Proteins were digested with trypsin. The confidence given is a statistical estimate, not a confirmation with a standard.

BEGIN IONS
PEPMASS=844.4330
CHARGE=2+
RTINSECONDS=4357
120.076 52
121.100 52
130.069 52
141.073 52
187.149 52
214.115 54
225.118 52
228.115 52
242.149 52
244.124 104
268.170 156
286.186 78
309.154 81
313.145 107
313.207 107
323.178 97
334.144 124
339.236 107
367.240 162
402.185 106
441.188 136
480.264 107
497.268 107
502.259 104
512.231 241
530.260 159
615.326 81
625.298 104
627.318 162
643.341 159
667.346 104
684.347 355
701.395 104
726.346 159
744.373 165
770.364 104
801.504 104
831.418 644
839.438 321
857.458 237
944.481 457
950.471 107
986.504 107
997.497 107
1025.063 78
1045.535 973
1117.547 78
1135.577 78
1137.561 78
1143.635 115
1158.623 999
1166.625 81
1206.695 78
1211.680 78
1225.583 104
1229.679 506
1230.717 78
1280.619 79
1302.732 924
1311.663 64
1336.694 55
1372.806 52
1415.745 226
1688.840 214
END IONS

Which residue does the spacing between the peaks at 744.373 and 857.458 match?
Difference 113.085, in line with leucine or isoleucine (L/I) (residue mass 113.084).

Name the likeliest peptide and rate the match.
* GAGSWALTLFGFSAFR | 99%

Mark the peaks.
480.264 is y4, 627.318 is y5, 684.347 is y6, 831.418 is y7, 944.481 is y8, 1045.535 is y9, 1158.623 is y10, 1229.679 is y11, 615.326 is y11++, 1415.745 is y12, 744.373 is b8, 857.458 is b9, 1211.680 is y11-H2O, 441.188 is b5-H2O, 512.231 is b6-H2O, 625.298 is b7-H2O, 726.346 is b8-H2O, 839.438 is b9-H2O, 986.504 is b10-H2O

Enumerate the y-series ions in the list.
y4, y5, y6, y7, y8, y9, y10, y11 and y12.